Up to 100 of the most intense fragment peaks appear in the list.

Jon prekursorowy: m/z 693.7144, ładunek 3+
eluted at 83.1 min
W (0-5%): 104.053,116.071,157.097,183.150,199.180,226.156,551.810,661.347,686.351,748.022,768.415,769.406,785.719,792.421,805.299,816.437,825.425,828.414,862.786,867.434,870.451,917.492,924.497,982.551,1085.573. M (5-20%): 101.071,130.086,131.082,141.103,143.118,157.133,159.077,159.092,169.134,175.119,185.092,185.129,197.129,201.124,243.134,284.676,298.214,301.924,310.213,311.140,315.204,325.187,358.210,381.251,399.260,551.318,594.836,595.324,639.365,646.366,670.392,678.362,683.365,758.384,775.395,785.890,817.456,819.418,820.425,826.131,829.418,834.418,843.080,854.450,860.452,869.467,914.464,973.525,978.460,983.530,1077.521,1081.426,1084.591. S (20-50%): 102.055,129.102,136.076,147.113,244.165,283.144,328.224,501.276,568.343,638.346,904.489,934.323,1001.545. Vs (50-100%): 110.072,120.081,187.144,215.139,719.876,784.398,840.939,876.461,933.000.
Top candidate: TILALEYSSPATPRLQYR - 0.99
Theoretical neutral mass: 2078.1160 Da | Precursor mass error: +2.6 ppm | Explained intensity: 48% | Backbone bonds with an ion: 8 of 17 | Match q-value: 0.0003 | Precursor neutral mass: 2078.121 Da | Stretches of unproven order: T1-I2, P10-Y17
Ions assigned: 719.876 (y12^2), 784.398 (y13^2), 876.461 (y15^2), 187.144 (a2), 840.939 (y14^2), 215.139 (b2), 933.000 (y16^2), 136.076 (imm. Y), 638.346 (y11^2), 328.224 (b3), 102.055 (imm. E), 775.395 (y13-H2O^2), 551.318 (y9^2), 185.129 (int(LA)), 101.071 (imm. Q), 399.260 (b4), 197.129 (b2-H2O), 157.133 (int(LA-CO)), 175.119 (y1), 185.092 (int(SP)), 298.214 (int(ILA)), 381.251 (b4-H2O), 310.213 (b3-H2O), 1084.591 (y9-NH3), 243.134 (int(LE)), 157.097 (int(SP-CO))
Looks chimeric with: APDMSSSEEFPSFGAQVAPK, 3+, precursor 694.66. Ions: 147.113 (y1), 244.165 (y2), 315.204 (y3), 670.392 (y7), 805.299 (b8), 817.456 (y8), 904.489 (y9), 1001.545 (y10)

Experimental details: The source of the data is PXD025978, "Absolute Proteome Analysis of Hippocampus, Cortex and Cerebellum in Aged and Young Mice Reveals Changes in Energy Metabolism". Origin (species): Mus musculus. Recorded for this sample: strain: C57BL/10J; extract: SDS lysate, MED FASP LysC and trypsin digest. Protease used: trypsin. MS instrument: Q Exactive HF | fragmentation: HCD.